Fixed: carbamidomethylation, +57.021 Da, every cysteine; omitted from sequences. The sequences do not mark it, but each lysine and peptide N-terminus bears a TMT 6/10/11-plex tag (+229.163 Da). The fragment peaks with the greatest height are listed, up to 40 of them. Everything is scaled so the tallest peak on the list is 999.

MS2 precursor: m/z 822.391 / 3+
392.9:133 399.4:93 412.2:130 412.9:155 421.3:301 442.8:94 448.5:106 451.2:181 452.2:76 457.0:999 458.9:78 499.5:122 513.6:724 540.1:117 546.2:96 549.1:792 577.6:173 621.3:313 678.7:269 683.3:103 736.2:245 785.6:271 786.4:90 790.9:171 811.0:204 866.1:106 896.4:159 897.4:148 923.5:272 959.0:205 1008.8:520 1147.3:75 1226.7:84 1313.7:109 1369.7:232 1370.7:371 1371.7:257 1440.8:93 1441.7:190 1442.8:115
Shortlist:
- AASSHTGALAGSDDVCDAVFER, 0.99
Mods: only the fixed ones | Elemental formula: C99[13C]4H162N29[15N]O38S | Calculated monoisotopic mass: 2464.1492 Da | Intensity explained: 56% | Bonds covered: 13 of 21 | Source protein: Acetyl-CoA synthetase (PAPYR_1269, A0ABQ8UX06) | Protein positions: 382-403 | Taxon: Paratrimastix pyriformis | Observed mass: 2464.151 Da
Fragment ions:
392.9 133 b_6++
399.4 93 n/a
412.2 130 n/a
412.9 155 n/a
421.3 301 b_7++
442.8 94 n/a
448.5 106 n/a
451.2 181 y_3+
452.2 76 y_3+ 13C
457.0 999 b_8++
458.9 78 n/a
499.5 122 n/a
513.6 724 b_9++
540.1 117 n/a
546.2 96 b_4+
549.1 792 b_10++
577.6 173 b_11++
621.3 313 y_5+
678.7 269 b_13++
683.3 103 b_5+
736.2 245 y_6+
785.6 271 b_15++
786.4 90 n/a
790.9 171 n/a
811.0 204 n/a
866.1 106 n/a
896.4 159 y_7+
897.4 148 n/a
923.5 272 n/a
959.0 205 n/a
1008.8 520 n/a
1147.3 75 n/a
1226.7 84 n/a
1313.7 109 n/a
1369.7 232 y_12+
1370.7 371 n/a
1371.7 257 n/a
1440.8 93 n/a
1441.7 190 n/a
1442.8 115 n/a

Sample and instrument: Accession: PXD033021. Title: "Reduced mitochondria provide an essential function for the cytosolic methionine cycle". Species sampled: Paratrimastix pyriformis. The sample: material: cells; tmt channels: differential centrifugation subcellular fractions (LOPIT). The enzyme used for digestion was trypsin. Peptides were fragmented with CID and the spectra were recorded on Orbitrap Fusion. Fragment m/z values are accurate only to about 0.5.